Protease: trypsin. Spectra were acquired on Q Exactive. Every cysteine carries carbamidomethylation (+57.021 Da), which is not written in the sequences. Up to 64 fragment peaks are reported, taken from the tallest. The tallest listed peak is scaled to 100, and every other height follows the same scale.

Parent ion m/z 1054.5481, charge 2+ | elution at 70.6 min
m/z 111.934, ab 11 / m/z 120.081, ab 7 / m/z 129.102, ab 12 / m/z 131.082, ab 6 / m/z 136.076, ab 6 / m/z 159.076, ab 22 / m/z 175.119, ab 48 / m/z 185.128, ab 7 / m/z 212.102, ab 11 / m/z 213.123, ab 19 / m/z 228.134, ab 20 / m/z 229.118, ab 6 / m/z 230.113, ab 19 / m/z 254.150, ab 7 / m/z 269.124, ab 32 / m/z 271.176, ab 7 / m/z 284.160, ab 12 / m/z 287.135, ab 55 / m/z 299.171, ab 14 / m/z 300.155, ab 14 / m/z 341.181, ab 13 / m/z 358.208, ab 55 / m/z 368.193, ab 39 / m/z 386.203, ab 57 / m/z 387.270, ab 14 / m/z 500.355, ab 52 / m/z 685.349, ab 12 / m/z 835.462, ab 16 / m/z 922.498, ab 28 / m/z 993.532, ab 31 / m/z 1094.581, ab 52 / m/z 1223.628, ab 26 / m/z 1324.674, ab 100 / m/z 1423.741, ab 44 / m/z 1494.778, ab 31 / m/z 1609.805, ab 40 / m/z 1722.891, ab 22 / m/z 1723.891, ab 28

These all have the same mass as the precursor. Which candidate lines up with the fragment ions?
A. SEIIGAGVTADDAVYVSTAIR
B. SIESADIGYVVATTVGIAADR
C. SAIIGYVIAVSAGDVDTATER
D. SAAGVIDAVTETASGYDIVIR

D = SAAGVIDAVTETASGYDIVIR. Matched b and y fragment ions: 2 for A, 1 for B, 2 for C and 18 for D.

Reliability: near certain
Peak annotations: y1 at 175.119, y3 at 387.270, y4 at 500.355, y7 at 835.462, y8 at 922.498, y9 at 993.532, y10 at 1094.581, y11 at 1223.628, y12 at 1324.674, y13 at 1423.741, y14 at 1494.778, y15 at 1609.805, y16 at 1722.891, b2 at 159.076, b3 at 230.113, b4 at 287.135, b5 at 386.203, b8 at 685.349, y2-NH3 at 271.176, b3-H2O at 212.102, b4-H2O at 269.124, b5-H2O at 368.193, a2 at 131.082, a5 at 358.208, internal AGV at 228.134, internal ID at 229.118, internal AAGV at 299.171, internal IDA at 300.155, imm. Y at 136.076, y16+i at 1723.891